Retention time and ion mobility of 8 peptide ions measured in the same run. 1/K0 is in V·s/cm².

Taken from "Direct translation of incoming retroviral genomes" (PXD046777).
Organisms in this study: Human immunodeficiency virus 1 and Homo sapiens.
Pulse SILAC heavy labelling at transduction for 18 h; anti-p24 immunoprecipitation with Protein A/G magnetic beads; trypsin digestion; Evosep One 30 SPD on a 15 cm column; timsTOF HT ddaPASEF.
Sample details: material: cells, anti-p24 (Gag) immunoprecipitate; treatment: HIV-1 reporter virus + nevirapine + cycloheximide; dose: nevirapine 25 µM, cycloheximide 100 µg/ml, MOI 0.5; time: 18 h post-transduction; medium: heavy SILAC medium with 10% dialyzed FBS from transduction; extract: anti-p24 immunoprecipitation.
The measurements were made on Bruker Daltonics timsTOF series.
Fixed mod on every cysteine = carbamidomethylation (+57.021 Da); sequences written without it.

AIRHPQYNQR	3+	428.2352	4.2	0.789
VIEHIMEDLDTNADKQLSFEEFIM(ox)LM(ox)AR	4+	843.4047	35.0	0.941
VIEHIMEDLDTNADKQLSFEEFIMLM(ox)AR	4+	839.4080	36.6	0.954
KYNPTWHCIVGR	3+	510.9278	12.2	0.800
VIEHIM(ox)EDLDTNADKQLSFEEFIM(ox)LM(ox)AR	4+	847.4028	32.1	0.934
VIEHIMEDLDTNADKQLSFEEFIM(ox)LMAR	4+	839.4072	39.8	0.929
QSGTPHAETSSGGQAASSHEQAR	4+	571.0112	4.1	0.910
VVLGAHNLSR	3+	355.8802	8.3	0.759